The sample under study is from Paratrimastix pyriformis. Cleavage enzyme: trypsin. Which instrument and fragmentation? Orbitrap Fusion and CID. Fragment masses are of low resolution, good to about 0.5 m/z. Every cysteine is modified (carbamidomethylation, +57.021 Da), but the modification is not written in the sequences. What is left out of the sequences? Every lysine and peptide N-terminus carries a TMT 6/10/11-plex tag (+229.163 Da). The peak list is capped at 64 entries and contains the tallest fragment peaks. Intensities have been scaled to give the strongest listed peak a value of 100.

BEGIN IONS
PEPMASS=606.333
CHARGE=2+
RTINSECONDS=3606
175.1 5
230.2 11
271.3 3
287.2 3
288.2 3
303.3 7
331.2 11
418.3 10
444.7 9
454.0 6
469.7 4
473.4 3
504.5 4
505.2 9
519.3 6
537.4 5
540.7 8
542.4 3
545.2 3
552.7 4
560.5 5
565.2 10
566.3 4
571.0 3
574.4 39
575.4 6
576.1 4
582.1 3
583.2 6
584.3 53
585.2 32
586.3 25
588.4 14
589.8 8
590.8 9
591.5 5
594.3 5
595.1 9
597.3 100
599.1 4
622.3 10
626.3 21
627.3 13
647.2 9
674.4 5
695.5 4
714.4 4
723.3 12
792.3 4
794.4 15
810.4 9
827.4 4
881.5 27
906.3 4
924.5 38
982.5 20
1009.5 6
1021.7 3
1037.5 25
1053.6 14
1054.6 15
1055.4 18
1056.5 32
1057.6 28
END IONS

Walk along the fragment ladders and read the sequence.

The precursor at m/z 606.333, charge 2+, has a neutral mass of 1210.651 Da.

y series, reading in from the C-terminus, initial value water plus a proton (19.018):
y1 175.1: +156.1 = R
y2 288.2: +113.1 = L/I
y ion 794.4: +506.2 = an unassigned stretch
y ion 881.5: +87.1 = S
From the last y ion up to MH+: 330.2 = T with the terminal +229.16

b series | from N-terminus | start H+ (1.007):
b1 331.2: +330.2 = T with the terminal +229.16
b2 418.3: +87.1 = S
b3 565.2: +146.9 = F
b4 622.3: +57.1 = G
b5 723.3: +101.0 = T
b6 810.4: +87.1 = S
b7 924.5: +114.1 = N
b8 1037.5: +113.0 = L/I
Interval from the last b ion to the full peptide (MH+ less H2O): 156.1 = R

Sequence matched: TSFGTSNIR (theoretical mass 1210.651 Da). Telling L from I takes more than these masses.

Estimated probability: 0.99
Ions assigned:
precursor-H2O++ 597.3
b7 924.5
y8 881.5
b8 1037.5
y7 794.4
b5 723.3
b1 331.2
b4 622.3
b3 565.2
b2 418.3
b6 810.4
a1 303.3
a8 1009.5
y1 175.1
a4 594.3
a3 537.4
b7-H2O 906.3
b3 iso1 566.3
y2 288.2